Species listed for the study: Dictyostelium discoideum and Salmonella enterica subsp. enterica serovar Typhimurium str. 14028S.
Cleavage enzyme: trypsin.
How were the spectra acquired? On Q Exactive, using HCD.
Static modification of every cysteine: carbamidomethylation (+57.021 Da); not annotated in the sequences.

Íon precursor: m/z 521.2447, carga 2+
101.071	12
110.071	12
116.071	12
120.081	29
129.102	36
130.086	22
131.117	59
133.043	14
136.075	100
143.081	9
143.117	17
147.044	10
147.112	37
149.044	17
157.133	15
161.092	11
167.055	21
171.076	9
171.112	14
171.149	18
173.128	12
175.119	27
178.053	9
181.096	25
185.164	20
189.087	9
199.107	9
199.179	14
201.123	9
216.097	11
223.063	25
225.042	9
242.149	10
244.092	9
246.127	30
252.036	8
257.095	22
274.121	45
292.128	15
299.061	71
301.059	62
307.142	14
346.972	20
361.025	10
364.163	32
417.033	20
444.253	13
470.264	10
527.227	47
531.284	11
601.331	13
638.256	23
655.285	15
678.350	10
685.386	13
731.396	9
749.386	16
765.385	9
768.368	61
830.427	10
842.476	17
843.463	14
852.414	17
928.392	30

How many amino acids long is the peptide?
It has 8 residues.

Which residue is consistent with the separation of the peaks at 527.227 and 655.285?
The spacing of 128.058 matches glutamine (Q), whose residue mass is 128.059.

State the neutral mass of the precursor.
The value is 1040.475 Da, the product of (m/z − 1.00728) and 2.

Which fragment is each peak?
147.112 [y1]; 307.142 [y2]; 364.163 [y3]; 527.227 [y4]; 655.285 [y5]; 768.368 [y6]; 928.392 [y7]; 274.121 [b2]; 129.102 [y1-H2O]; 130.086 [y1-NH3]; 638.256 [y5-NH3]; 246.127 [a2]; 101.071 [Imm-Q]; 133.043 [Imm-C(cam)]; 136.075 [Imm-Y]

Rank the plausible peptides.
LCLQYGCK (99%)